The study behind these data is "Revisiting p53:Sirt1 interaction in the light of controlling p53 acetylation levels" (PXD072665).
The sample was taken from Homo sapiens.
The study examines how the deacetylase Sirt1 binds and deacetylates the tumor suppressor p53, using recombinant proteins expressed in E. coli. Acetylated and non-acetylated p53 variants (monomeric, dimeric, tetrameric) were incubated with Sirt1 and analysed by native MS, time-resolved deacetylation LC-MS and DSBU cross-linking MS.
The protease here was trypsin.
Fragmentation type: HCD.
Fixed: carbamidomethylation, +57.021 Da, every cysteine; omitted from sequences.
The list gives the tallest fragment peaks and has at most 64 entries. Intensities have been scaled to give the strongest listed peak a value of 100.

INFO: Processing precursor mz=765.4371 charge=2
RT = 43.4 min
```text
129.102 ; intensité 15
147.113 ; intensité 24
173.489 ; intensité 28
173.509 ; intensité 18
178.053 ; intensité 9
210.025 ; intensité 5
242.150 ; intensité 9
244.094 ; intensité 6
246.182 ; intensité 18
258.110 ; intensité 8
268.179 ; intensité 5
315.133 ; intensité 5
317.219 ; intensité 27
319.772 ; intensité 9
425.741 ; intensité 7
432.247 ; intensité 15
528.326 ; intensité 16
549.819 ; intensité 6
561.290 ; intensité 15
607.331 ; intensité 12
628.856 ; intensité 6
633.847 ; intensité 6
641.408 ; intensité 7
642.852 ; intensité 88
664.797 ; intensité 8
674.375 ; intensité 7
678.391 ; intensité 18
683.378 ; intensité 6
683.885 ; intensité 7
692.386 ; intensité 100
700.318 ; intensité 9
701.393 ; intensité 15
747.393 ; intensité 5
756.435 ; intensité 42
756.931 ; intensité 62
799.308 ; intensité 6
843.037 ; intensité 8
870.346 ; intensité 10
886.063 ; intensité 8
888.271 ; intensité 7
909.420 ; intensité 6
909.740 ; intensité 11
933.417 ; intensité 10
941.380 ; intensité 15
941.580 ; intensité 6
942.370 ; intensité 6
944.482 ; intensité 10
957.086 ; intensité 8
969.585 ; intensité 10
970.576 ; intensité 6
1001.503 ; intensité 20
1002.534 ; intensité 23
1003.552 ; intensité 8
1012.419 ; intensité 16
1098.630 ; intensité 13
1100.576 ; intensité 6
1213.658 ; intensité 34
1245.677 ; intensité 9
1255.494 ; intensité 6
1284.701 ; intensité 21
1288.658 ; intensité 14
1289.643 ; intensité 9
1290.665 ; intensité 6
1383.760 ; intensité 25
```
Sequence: KRKDINTIEDAVK [99%]
Modifications: none
Elemental formula: C65H116N20O22
Calculated monoisotopic mass: 1528.8573 Da
Error: +1.5 ppm
Explained intensity: 62%
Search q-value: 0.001
Protein: NAD-dependent protein deacetylase sirtuin-1 (SIRT1, Q96EB6)
Location: 236-248
Organism: Homo sapiens
Measured neutral mass: 1528.860 Da
Peak labels:
y1: 147.113
y2: 246.182
y3: 317.219
y4: 432.247
y5: 561.290
y6: 674.375
y11: 1245.677
y12²⁺: 701.393
b4: 528.326
b5: 641.408
b8: 969.585
b9: 1098.630
b9²⁺: 549.819
b10: 1213.658
b10²⁺: 607.331
b11: 1284.701
b11²⁺: 642.852
b12: 1383.760
b12²⁺: 692.386
y1-H2O: 129.102
b2-NH3: 268.179
b11-H2O²⁺: 633.847
b12-H2O²⁺: 683.378
precursor-H2O²⁺: 756.435
precursor-NH3²⁺: 756.931
b12-H2O²⁺ 13C: 683.885